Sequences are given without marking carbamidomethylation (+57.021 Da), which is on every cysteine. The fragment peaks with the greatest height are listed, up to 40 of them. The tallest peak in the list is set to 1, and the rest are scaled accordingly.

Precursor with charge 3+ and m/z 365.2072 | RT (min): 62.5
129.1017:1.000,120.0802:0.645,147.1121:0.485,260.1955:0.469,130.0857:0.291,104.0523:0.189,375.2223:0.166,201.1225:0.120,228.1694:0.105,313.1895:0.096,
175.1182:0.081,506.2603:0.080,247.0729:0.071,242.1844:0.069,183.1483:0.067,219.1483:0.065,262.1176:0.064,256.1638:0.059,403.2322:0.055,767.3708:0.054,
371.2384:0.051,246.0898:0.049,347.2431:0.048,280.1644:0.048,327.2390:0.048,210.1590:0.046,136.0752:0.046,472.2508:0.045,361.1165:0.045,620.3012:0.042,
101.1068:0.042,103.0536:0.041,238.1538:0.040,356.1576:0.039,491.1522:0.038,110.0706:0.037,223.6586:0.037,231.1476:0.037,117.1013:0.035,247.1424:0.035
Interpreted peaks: 147.11 is y1, 260.20 is y2, 375.22 is y3, 506.26 is y4, 620.30 is y5, 767.37 is y6, 228.17 is b2, 327.24 is b3, 129.10 is y1-H2O, 130.09 is y1-NH3, 242.18 is y2-H2O, 210.16 is b2-H2O, 219.15 is internal VF-CO, 246.09 is internal NM, 247.07 is internal MD, 247.14 is internal VF, 262.12 is internal FN, 361.12 is internal NMD, 101.11 is Imm-K, 104.05 is Imm-M, 120.08 is Imm-F
Match: VKVFNMDLK
Match probability: 99%
Modifications: none; Elemental formula: C50H84N12O13S; Calculated mass: 1092.6002 Da; Share of listed intensity explained: 80%; Measured neutral mass: 1092.600 Da; Order not fixed by the main ion series: V1-K2

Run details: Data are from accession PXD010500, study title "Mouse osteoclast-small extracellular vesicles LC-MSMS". Sample: Mus musculus. Recorded for this sample: strain: RAW264.7; material: small extracellular vesicles from maturing osteoclasts; treatment: RANKL 100 ng/mL and M-CSF 10 ng/mL; medium: alpha-MEM with 10% FBS; extract: 100,000 g pellet, tryptic digest. Proteolysis: trypsin. The experiment used Q Exactive as its mass spectrometer.